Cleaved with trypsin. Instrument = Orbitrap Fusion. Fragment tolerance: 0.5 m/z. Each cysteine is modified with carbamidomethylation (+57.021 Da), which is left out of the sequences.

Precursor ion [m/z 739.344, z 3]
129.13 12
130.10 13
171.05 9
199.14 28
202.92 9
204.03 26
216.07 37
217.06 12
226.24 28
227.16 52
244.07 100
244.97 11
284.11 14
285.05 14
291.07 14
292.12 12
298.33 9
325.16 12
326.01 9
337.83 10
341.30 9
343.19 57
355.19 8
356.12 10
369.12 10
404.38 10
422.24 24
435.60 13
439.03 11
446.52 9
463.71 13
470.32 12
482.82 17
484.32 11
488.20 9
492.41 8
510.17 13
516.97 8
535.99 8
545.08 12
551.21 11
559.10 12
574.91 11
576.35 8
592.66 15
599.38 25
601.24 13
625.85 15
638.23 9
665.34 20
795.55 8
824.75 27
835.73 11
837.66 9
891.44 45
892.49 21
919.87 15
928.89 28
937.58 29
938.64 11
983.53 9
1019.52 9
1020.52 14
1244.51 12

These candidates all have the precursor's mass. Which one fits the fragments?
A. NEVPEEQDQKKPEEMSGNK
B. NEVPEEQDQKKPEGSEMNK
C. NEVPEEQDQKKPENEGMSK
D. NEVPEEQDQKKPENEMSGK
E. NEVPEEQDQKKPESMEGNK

NEVPEEQDQKKPENEMSGK, choice D. Matches among the b and y ions: 13 for A, 11 for B, 13 for C, 15 for D and 11 for E.

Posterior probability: 0.99
Identified fragments:
244.07: b2
343.19: b3
227.16: b2-NH3
891.44: y8
216.07: a2
937.58: y16²⁺
204.03: y2
599.38: b10²⁺
422.24: y4
892.49: y8+i
665.34: y6
291.07: y3
130.10: y1-NH3
510.17: y9²⁺
129.13: y1-H2O
325.16: b3-H2O
551.21: y5
1019.52: y9
638.23: y11²⁺